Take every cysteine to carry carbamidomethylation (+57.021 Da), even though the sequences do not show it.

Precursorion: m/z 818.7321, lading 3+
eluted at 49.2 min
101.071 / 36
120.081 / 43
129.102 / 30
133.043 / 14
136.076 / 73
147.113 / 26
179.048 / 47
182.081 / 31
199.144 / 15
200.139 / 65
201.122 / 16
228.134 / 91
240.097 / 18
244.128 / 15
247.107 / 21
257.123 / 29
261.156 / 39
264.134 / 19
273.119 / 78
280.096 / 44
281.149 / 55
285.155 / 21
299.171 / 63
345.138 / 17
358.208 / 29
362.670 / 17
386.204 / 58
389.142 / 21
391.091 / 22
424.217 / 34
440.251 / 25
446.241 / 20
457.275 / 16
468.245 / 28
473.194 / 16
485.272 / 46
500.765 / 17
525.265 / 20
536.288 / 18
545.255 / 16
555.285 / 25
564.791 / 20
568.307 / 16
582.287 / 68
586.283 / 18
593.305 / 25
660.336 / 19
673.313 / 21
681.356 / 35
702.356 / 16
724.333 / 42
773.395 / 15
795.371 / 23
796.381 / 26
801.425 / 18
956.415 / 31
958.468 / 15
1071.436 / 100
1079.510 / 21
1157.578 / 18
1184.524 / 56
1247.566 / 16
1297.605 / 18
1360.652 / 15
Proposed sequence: TGNLVSLSEQQLIDCDVGTYNK [99%]
Mods: only the fixed ones | Chemical formula: C103H168N28O39S | Calculated mass: 2453.1744 Da | Precursor mass error: +0.0 ppm | Explained intensity: 48% | Observed mass: 2453.174 Da
Ions assigned:
| m/z | ion |
|---|---|
| 101.07 | Imm-Q |
| 129.10 | y1-H2O |
| 133.04 | Imm-C(cam) |
| 136.08 | Imm-Y |
| 147.11 | y1 |
| 244.13 | y2-NH3 |
| 261.16 | y2 |
| 273.12 | b3 |
| 285.16 | GNL internal |
| 345.14 | SEQ internal |
| 358.21 | a4 |
| 386.20 | b4 |
| 391.09 | DCD internal |
| 424.22 | y3 |
| 457.28 | a5 |
| 468.25 | b5-NH3 |
| 485.27 | b5 |
| 525.27 | y4 |
| 582.29 | y5 |
| 681.36 | y6 |
| 796.38 | y7 |
| 956.42 | y8 |
| 1071.44 | y9 |
| 1157.58 | b11 |
| 1184.52 | y10 |
| 1297.61 | y11 |

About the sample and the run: Organism of origin: Arabidopsis thaliana. Recorded for this sample: material: anthers; time: flower stage 12-15; genotype: wild type; extract: anti-FLAG immunoprecipitation. Digestion enzyme: trypsin. Acquisition: HCD on LTQ.